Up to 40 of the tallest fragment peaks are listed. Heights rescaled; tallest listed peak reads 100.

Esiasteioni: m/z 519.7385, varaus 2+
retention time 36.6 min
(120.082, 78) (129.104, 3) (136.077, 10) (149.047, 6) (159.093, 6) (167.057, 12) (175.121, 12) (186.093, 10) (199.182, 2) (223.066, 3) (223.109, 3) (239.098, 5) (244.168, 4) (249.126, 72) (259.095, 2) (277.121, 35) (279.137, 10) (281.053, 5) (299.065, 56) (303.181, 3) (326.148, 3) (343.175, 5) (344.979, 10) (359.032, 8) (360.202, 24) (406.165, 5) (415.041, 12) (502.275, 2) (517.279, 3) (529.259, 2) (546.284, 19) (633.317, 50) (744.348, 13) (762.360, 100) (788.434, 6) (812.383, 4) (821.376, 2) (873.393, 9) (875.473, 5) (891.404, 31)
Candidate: FEESWGQR
Estimated probability: 0.99
Not ruled out: n/a
Mass error: +5.6 ppm; Backbone bonds with an ion: 7 of 7; Protein: Sterile alpha motif domain-containing protein 7 (SAMD7, Q7Z3H4); Protein's organism: Homo sapiens; Observed mass: 1037.462 Da; Stretches of unproven order: none
Interpreted peaks: 762.360: y6, 120.082: immonium F, 249.126: a2, 633.317: y5, 277.121: b2, 891.404: y7, 360.202: y3, 546.284: y4, 744.348: y6-H2O, 175.121: y1, 873.393: y7-H2O, 159.093: immonium W, 406.165: b3, 343.175: y3-NH3, 303.181: y2, 529.259: y4-NH3, 259.095: int(EE)

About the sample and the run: Source organism: Homo sapiens. The data were collected using HCD fragmentation.